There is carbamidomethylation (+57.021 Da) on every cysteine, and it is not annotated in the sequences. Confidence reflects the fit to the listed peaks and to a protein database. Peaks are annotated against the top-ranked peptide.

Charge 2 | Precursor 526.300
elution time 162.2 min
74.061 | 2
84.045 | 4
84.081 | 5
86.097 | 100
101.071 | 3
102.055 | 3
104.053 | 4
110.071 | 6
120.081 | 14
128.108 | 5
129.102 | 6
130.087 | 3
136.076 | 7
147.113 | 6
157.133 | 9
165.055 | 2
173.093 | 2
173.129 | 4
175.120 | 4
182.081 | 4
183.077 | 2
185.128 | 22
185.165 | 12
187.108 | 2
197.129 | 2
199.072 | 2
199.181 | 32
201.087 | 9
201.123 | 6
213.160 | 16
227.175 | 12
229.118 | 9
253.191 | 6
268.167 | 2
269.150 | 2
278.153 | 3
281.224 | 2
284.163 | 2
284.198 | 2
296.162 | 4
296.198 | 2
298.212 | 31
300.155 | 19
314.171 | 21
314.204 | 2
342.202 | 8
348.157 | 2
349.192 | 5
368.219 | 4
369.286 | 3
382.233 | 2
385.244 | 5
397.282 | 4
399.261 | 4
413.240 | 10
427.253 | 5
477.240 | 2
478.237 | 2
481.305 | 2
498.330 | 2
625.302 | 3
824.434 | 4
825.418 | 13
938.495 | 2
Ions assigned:
y1 +K: 147.113
y2 +M: 278.153
y3 +A: 349.192
y4 +Q(deam): 478.237
y5 +F: 625.302
y7 +SL: 825.418
y8 +I: 938.495
b2 +LI: 227.175
b3 +S: 314.204
y1-H2O: 129.102
y1-NH3: 130.087
b3-H2O: 296.198
a2: 199.181
Q(deam)A-CO internal: 173.093
IS-CO internal: 173.129
Q(deam)A internal: 201.087
IS internal: 201.123
FQ(deam)A internal: 348.157
imm K-NH3: 84.081
imm L/I: 86.097
imm M: 104.053
imm F: 120.081
Putative peptide: LISLFQ(deam)AMK (prob. 99%)
Mods: deamidation on Q6; Chemical formula: C49H82N10O13S; Matched intensity: 47%; Precursor neutral mass: 1050.585 Da; Residues whose order the peaks leave open: none

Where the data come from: Organism(s): Homo sapiens. Recorded for this sample: strain: OVISE; material: cultured cells; genotype: ARID1A mutant with tet-inducible wild-type ARID1A; treatment: doxycycline (ARID1A induction); dose: 1 µg/ml; time: 96 h; medium: RPMI 1640 with 10% fetal calf serum. Protease for the digest: trypsin. Ion dissociation was performed by HCD.